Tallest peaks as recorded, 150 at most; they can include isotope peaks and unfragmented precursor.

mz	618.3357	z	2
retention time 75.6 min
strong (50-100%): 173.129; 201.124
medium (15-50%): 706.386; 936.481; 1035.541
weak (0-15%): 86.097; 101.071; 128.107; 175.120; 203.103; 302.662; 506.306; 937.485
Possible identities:
1) TVVTEAEFLAR, firm
Modified residues: none
Theoretical neutral mass: 1234.6558 Da
Precursor mass error: +0.9 ppm
Bonds covered: 5 of 10
Fragment matches:
86.097	immonium L/I
173.129	a2
175.120	y1
201.124	b2
506.306	y4
706.386	y6
936.481	y8
937.485	y8 M+1
1035.541	y9

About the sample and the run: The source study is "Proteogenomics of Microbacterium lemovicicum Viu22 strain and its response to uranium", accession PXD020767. Material from Microbacterium sp. LEw-1055 was analysed. Conditions of this sample: strain: Viu22. Digest: trypsin. Which instrument? Q Exactive HF.